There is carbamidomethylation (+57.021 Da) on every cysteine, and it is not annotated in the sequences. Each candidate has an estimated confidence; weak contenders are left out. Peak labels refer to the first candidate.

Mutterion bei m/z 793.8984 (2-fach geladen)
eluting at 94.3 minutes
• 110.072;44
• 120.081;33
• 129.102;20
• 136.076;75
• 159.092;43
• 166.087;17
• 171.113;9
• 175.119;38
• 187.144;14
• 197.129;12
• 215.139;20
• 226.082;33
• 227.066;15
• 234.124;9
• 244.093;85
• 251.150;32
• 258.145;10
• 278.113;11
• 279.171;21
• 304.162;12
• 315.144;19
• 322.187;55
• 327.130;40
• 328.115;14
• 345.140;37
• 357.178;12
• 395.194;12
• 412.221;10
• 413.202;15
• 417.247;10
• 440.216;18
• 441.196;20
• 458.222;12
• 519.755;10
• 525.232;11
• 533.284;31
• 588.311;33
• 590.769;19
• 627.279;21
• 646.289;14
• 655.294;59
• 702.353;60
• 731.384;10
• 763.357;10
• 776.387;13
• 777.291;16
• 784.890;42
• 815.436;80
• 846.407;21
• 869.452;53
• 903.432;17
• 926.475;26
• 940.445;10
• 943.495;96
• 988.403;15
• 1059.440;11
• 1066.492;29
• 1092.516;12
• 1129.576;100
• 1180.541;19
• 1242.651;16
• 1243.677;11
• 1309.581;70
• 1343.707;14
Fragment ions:
immonium W	159.092
y1+	175.119
internal-TL-CO	187.144
internal-TL-H2O	197.129
internal-TL	215.139
b2-H2O+	226.082
b2-NH3+	227.066
b2+	244.093
y2+	304.162
internal-WQ	315.144
b3-H2O+	327.130
b3-NH3+	328.115
b3+	345.140
internal-NLE	357.178
y3+	417.247
b4-H2O+	440.216
b4-NH3+	441.196
b4+	458.222
y5+	588.311
b5-NH3+	627.279
y6+	702.353
precursor-H2O++	784.890
y7+	815.436
y8-NH3+	926.475
y8+	943.495
y9+	1129.576
y10+	1242.651
y11+	1343.707
Best candidate: QDTLWQLNGNLER
Probability correct: 99%
Modified residues: none; Formula: C68H107N21O23; Theoretical neutral mass: 1585.7849 Da; Share of listed intensity explained: 53%; Bonds covered: 10 of 12; Protein's organism: Nematostella vectensis; Measured neutral mass: 1585.782 Da; Residues whose order the peaks leave open: Q1-D2, G9-N10

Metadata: Source species: Nematostella vectensis. The proteins had been digested by trypsin. Instrument and fragmentation method: Q Exactive, HCD.